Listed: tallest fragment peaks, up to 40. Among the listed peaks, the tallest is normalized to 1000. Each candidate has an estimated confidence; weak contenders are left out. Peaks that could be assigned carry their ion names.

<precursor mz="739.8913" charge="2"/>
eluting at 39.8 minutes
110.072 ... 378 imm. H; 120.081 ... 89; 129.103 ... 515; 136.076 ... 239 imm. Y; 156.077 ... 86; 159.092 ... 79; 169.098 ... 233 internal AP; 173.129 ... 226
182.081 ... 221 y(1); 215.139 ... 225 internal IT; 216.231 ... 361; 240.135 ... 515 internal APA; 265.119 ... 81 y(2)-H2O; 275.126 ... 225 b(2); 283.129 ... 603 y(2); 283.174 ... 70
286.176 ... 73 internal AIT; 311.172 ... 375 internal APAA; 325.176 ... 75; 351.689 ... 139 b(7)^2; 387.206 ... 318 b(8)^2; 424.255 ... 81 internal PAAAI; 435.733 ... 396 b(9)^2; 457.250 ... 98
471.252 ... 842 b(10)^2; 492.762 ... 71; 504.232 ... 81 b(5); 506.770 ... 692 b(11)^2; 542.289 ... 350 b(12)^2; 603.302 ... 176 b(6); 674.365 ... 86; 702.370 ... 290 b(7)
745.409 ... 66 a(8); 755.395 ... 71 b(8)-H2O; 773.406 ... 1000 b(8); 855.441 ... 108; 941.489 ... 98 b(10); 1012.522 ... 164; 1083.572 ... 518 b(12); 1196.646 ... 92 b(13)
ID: HHTGAVVAPAAAITY
Conf.: very strong, 99%
Also possible: nothing close
Chemical formula: C67H103N19O19 | Theoretical neutral mass: 1477.7678 Da | Precursor mass error: +0.2 ppm | Backbone bonds with an ion: 11 of 14 | Observed mass: 1477.768 Da | Stretches of unproven order: T3-A5

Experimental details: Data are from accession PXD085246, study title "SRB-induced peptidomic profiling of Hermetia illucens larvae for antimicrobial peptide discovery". Source organism: Hermetia illucens. Experimental condition: material: whole larvae; time: fifth-instar larvae, 24 h after challenge; treatment: untreated control; extract: 8 M urea lysate, ultrafiltration filtrate (peptides). Protease treatment was omitted before the peptides were measured. Fragmentation: HCD; instrument: Q Exactive HF-X.